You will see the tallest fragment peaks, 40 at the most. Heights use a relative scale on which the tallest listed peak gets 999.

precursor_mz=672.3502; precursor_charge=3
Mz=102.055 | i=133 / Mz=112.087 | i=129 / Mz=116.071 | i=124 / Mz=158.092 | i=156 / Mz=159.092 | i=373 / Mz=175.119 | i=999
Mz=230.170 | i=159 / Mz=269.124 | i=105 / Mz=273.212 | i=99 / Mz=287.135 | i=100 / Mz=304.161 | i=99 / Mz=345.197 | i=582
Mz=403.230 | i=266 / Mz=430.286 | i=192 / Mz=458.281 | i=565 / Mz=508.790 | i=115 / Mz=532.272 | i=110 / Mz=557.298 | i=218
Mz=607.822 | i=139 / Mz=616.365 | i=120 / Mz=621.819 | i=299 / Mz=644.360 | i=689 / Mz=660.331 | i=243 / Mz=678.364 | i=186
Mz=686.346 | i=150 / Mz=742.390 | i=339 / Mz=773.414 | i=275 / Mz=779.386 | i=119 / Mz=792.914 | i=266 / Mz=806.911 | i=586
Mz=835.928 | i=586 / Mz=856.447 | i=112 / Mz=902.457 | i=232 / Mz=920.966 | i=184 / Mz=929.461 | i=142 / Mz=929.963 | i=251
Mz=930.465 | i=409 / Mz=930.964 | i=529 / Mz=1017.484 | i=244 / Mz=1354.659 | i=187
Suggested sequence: [TMT6plex]-DIWPTRDEIQEVER
Confidence: 99%
Modifications: a TMT 6/10/11-plex tag on the N-terminus
Theoretical neutral mass: 2014.0323 Da
Precursor error: -1.7 ppm
Share of listed intensity explained: 80%
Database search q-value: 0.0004
Source protein: Cytoplasmic aconitate hydratase (Aco1, Q63270)
Residues: 588-601
Organism: Rattus norvegicus
Measured neutral mass: 2014.029 Da
Assignments: 102.055 (Imm-E); 112.087 (Imm-R-NH3); 158.092 (y1-NH3); 159.092 (Imm-W); 175.119 (y1); 230.170 (tag ion); 287.135 (y2-NH3); 304.161 (y2); 345.197 (b1); 403.230 (y3); 430.286 (a2); 458.281 (b2); 532.272 (y4); 557.298 (b7++); 616.365 (a3); 621.819 (b8++); 644.360 (b3); 660.331 (y5); 678.364 (b9++); 686.346 (y11++); 742.390 (b10++); 773.414 (y6); 779.386 (y12++); 806.911 (b11++); 835.928 (y13++); 856.447 (b12++); 902.457 (y7); 920.966 (b13++); 1017.484 (y8); 1354.659 (y11-NH3)

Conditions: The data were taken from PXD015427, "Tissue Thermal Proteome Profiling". Sample origin: Rattus norvegicus. Enzyme used for proteolysis: trypsin. Tandem mass spectra were obtained on Q Exactive by means of HCD fragmentation.